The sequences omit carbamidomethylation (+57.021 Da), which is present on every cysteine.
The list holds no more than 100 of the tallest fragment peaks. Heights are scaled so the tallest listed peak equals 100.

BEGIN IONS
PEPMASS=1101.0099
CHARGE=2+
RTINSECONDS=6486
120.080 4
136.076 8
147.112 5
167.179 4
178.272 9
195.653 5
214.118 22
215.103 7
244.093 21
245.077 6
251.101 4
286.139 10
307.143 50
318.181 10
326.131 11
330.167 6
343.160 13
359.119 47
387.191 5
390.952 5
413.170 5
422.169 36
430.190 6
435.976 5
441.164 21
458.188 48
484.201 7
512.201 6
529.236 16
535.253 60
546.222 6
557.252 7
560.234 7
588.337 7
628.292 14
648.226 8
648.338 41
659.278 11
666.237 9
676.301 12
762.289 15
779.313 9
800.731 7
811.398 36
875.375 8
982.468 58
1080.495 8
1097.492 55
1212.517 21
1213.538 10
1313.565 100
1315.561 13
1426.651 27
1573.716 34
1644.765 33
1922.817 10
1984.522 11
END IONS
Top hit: VNEDVAFITDN(deam)GNYILDCK
Conf.: almost certain
Mods: deamidation on N11 | Elemental formula: C95H145N23O35S | Monoisotopic mass: 2199.9994 Da | Precursor error: +2.6 ppm | Protein: Ribose-5-phosphate isomerase A (rpiA, P66694) | Taxon: Staphylococcus aureus | Neutral mass: 2200.005 Da | Stretches of unproven order: V1-N2, G12-N13
Fragment assignments: 120.080 = F immonium; 136.076 = Y immonium; 147.112 = y1; 214.118 = b2; 215.103 = internal DV; 244.093 = internal NE; 245.077 = internal ED; 286.139 = internal DVA; 307.143 = y2; 318.181 = internal VAF; 326.131 = b3-NH3; 330.167 = internal ITD; 343.160 = b3; 359.119 = internal NED; 422.169 = y3; 430.190 = a4; 441.164 = b4-NH3; 458.188 = b4; 535.253 = y4; 557.252 = b5; 628.292 = b6; 648.338 = y5; 811.398 = y6; 982.468 = y8; 1097.492 = y9; 1212.517 = y10; 1313.565 = y11; 1426.651 = y12; 1573.716 = y13; 1644.765 = y14

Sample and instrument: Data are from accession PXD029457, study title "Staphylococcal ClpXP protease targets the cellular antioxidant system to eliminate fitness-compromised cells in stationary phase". Material from Staphylococcus aureus was analysed. The protease here was trypsin. The mass spectrometer was Orbitrap Fusion Lumos.